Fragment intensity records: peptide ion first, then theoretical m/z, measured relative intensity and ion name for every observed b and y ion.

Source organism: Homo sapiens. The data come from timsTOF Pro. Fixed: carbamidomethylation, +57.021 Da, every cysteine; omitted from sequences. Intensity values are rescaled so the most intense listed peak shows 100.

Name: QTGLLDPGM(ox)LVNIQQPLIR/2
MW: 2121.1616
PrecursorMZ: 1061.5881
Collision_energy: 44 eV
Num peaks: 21
287.135 41 b3
288.203 34 y2
400.219 45 b4
498.340 93 y4
513.303 100 b5
626.398 52 y5
628.330 93 b6
725.383 30 b7
754.457 32 y6
782.404 72 b8
867.541 30 y7
929.440 35 b9
981.584 7 y8
1042.524 38 b10
1080.652 32 y9
1193.736 15 y10
1368.719 29 b13
1494.846 15 y13
1496.778 8 b14
1609.873 42 y14
1624.836 9 b15

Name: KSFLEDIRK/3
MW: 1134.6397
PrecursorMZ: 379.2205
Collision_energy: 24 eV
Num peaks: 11
303.214 35 y2
330.687 54 y5²⁺
363.203 62 b3
387.229 74 y6²⁺
416.298 100 y3
476.287 45 b4
504.280 55 y8²⁺
531.325 80 y4
660.367 96 y5
720.356 29 b6
773.452 85 y6

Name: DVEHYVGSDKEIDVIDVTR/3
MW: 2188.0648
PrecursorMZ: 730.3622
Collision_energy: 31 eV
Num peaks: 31
344.145 32 b3
375.235 54 y3
481.204 41 b4
490.262 38 y4
565.759 40 b10²⁺
594.335 71 y10²⁺
603.346 60 y5
630.281 72 b11²⁺
644.267 39 b5
651.849 27 y11²⁺
686.823 55 b12²⁺
695.365 37 y12²⁺
702.414 71 y6
723.875 42 y13²⁺
743.336 39 b6
744.336 53 b13²⁺
773.410 32 y14²⁺
793.870 39 b14²⁺
800.357 35 b7
817.441 100 y7
854.941 40 y15²⁺
887.389 25 b8
907.926 50 b16²⁺
923.471 18 y16²⁺
930.525 29 y8
987.992 44 y17²⁺
1002.416 21 b9
1059.568 28 y9
1130.511 20 b10
1259.554 23 b11
1487.665 55 b13